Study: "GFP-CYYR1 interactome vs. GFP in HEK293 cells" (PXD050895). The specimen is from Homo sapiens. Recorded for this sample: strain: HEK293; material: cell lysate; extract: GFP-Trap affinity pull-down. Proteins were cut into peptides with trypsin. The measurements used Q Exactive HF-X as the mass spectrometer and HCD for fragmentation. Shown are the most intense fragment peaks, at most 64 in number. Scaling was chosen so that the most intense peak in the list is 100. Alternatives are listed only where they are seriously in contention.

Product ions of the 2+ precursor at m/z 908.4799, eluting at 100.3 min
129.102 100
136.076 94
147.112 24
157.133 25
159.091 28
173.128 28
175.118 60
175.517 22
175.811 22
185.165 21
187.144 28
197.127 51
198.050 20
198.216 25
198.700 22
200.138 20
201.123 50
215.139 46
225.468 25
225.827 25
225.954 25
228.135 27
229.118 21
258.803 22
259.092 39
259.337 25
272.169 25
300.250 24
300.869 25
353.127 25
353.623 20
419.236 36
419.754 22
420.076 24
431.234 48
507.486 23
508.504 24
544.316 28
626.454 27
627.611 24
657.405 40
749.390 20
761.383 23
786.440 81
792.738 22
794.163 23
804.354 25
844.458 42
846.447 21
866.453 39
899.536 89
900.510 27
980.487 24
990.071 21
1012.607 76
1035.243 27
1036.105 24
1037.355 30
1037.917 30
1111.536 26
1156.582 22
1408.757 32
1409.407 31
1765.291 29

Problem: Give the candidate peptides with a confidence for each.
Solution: LTEECDLLIEIIQQR [firm, 99%]

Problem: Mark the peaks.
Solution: [(175.118, "y1"), (187.144, "a2"), (197.127, "b2-18"), (215.139, "b2"), (431.234, "y3"), (544.316, "y4"), (657.405, "y5"), (786.440, "y6"), (804.354, "b7"), (899.536, "y7"), (1012.607, "y8")]

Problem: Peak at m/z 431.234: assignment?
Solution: The ion observed at m/z 431.234 is y3. It represents the last 3 residues (QQR), charge 1+.

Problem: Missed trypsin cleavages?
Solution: There are none.

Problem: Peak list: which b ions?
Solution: b2 and b7.

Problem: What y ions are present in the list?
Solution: y1, y3, y4, y5, y6, y7 and y8.